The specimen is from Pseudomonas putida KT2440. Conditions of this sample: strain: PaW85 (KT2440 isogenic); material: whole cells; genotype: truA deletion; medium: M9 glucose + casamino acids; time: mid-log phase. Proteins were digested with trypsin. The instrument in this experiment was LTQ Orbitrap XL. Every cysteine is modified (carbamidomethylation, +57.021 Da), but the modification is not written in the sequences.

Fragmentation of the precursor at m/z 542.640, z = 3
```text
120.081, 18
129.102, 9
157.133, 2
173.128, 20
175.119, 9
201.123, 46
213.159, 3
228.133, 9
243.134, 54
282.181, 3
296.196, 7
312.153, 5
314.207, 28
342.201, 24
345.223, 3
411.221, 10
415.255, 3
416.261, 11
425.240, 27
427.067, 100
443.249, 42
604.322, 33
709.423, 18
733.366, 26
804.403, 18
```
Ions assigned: 175.119 -> y1, 345.223 -> y3, 416.261 -> y4, 604.322 -> y6, 733.366 -> y7, 804.403 -> y8, 228.133 -> b2, 709.423 -> b7, 425.240 -> b4-17
First choice: VQLTPVALAEGMAVAR
Probability correct: 0.99
Matched intensity: 29%; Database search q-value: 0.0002; Source protein: Glutathione reductase (gor, Q88GA5); Residues: 307-322; Protein's organism: Pseudomonas putida; Order not fixed by the main ion series: V1-Q2, L3-A7, G11-M12, V14-A15